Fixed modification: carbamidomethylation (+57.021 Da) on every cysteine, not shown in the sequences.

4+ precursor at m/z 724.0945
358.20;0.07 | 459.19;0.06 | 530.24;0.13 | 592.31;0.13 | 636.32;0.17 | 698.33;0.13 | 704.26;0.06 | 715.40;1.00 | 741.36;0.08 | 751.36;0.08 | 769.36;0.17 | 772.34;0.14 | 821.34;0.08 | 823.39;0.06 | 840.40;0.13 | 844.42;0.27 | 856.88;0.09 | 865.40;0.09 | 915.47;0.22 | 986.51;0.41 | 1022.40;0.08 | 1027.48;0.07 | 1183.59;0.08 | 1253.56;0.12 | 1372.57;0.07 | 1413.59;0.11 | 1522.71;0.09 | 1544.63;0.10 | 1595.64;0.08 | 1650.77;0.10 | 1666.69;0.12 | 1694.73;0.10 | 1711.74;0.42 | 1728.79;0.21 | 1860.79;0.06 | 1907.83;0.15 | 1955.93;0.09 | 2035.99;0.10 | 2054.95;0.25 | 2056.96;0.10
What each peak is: 358.20 = y7++, 530.24 = b5, 698.33 = b7, 715.40 = y7, 751.36 = b8-H2O, 769.36 = b8, 840.40 = b9, 844.42 = y8, 915.47 = y9, 986.51 = y10, 1027.48 = y20++, 1711.74 = b17, 1728.79 = y17, 1907.83 = b19
Possible peptides:
1. VEETAPAAAPVEPVEPAPVAAEPATEAVK, carrying an iron(III) ion in place of three protons (+52.911 Da) at an undetermined site | 0.40
Neutral mass: 2892.349 Da

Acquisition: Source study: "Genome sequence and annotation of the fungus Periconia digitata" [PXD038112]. Origin (species): Periconia digitata. Recorded for this sample: strain: Y3 (CNCM I-4278); material: mycelium. Proteolytic enzyme: trypsin. Instrument | timsTOF Pro.